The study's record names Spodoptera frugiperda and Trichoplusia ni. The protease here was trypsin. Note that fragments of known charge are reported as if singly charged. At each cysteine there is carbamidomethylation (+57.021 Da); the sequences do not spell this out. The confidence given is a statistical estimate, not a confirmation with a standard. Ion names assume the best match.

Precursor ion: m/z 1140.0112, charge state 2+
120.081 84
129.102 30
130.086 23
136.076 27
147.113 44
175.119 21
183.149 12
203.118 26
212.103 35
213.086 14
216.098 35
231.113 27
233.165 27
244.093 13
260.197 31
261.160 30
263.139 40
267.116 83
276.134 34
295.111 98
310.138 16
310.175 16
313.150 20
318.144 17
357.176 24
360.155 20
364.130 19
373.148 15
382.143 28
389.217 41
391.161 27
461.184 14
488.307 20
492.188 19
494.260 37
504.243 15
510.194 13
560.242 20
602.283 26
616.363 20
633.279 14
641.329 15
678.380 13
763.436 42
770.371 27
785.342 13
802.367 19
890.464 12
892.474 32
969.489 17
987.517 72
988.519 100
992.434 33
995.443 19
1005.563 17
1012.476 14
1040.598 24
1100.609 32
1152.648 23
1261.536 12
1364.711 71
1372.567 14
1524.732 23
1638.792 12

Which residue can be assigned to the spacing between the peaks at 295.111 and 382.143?
The gap equals 87.032 and corresponds to serine (S), which has a residue mass of 87.032.

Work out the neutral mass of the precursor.
M = (m/z − 1.00728) × 2 = 2278.008 Da.

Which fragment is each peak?
147.113 y1 | 260.197 y2 | 488.307 y4 | 616.363 y5 | 763.436 y6 | 892.474 y7 | 1005.563 y8 | 1364.711 y11 | 1524.732 y12 | 1638.792 y13 | 295.111 b2 | 382.143 b3 | 129.102 y1-H2O | 130.086 y1-NH3 | 231.113 b2-CH4SO | 318.144 b3-CH4SO | 364.130 b3-H2O | 492.188 b4-H2O | 267.116 a2 | 213.086 PD internal | 216.098 SQ internal | 233.165 FL-CO internal | 244.093 QD internal | 261.160 FL internal | 276.134 FQ internal | 357.176 QDI internal | 360.155 PDF internal | 391.161 FQD internal | 461.184 SQMN internal | 504.243 FQDI internal | 602.283 PDFLE internal | 120.081 F immonium

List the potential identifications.
M[Oxidation]FSQMNCPDFLEFQDILK (confident)

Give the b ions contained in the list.
b2 and b3.